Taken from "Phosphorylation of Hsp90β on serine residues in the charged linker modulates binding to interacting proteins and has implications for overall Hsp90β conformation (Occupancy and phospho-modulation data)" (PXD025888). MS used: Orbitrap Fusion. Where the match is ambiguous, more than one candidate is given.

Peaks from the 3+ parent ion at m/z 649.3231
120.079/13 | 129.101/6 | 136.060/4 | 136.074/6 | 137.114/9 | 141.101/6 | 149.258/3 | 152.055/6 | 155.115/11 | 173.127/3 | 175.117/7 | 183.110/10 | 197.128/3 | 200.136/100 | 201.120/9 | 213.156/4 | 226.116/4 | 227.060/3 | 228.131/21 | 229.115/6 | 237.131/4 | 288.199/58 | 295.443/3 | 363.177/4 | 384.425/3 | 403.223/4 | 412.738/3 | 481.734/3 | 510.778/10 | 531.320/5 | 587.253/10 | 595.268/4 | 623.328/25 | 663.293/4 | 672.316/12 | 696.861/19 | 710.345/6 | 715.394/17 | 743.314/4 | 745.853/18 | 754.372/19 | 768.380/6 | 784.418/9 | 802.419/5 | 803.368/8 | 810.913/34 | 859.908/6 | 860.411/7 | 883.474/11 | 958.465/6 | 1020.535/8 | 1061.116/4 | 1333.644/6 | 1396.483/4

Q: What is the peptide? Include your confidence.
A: NILDFPQHVS[+79.9663]PSKDIR, probability 99%

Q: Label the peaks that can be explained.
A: y1 = 175.117, y2 = 288.199, y3 = 403.223, y4 = 531.320, y6 = 715.394, y11++ = 672.316, y12++ = 745.853, y13++ = 803.368, y14++ = 859.908, b2 = 228.131, y7-H3PO4 = 784.418, y8-H3PO4 = 883.474, y9-H3PO4 = 1020.535, y9-H3PO4++ = 510.778, y11-H3PO4++ = 623.328, y12-H3PO4++ = 696.861, y13-H3PO4++ = 754.372, y14-H3PO4++ = 810.913, a2 = 200.136, int(LD-CO) = 201.120, int(PQ) = 226.116, int(LD) = 229.115, int(HV) = 237.131, int(PQH) = 363.177, F immonium = 120.079, y14++ isotope = 860.411

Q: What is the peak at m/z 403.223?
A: The m/z 403.223 peak is y3, meaning the last 3 residues (DIR), charge 1+.

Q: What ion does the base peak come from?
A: The m/z 200.136 peak is a2, meaning the first 2 residues (NI), charge 1+, minus CO.

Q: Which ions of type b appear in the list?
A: b2.